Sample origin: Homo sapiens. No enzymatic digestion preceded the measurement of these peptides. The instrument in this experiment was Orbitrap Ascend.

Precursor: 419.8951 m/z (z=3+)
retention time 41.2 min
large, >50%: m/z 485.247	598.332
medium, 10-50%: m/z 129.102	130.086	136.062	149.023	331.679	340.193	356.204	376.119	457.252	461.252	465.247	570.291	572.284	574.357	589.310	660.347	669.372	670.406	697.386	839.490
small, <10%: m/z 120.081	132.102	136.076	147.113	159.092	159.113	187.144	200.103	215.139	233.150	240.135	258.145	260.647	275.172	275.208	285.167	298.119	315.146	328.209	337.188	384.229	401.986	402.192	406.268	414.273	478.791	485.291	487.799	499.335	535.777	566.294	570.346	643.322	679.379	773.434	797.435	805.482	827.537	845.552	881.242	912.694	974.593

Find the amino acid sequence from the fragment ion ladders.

The precursor sits at m/z 419.8951 with charge 3+, so the neutral mass is 1256.663 Da.

For the y series, read from the C-terminus and start from water plus a proton (19.018):
y1 147.113: +128.095 = K
y2 275.172: +128.059 = Q
y3 461.252: +186.080 = W
y4 589.310: +128.058 = Q
y5 660.347: +71.037 = A
y6 773.434: +113.087 = L/I
From the end of the y ladder to the whole peptide (MH+): 484.24 = an unassigned stretch

b ladder, read from the N-terminal end, beginning with a proton (1.007):
b2 285.167: +284.160 = possibly Q + R (order not shown)
b3 356.204: +71.037 = A
b4 485.247: +129.043 = E
b5 598.332: +113.085 = L/I
b6 669.372: +71.040 = A
b7 797.435: +128.063 = Q
The last b ion falls 442.23 short of MH+ minus water, which corresponds to an unassigned stretch

Result: [284.160 Da]AELAQWQK, incomplete where a mass is shown. L is written for L/I.

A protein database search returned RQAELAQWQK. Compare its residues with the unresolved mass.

The gap of 284.160 is RQ, calculated 284.160.
Its calculated mass is 1256.663 Da, and the precursor gives 1256.663.

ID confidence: 0.99
Matched peaks:
129.102  y1-H2O
130.086  y1-NH3
147.113  y1
159.092  Imm-W
200.103  internal QA
258.145  y2-NH3
275.172  y2
285.167  b2
315.146  internal QW
328.209  a3
356.204  b3
457.252  a4
461.252  y3
485.247  b4
572.284  y4-NH3
589.310  y4
598.332  b5
643.322  y5-NH3
660.347  y5
669.372  b6
773.434  y6
797.435  b7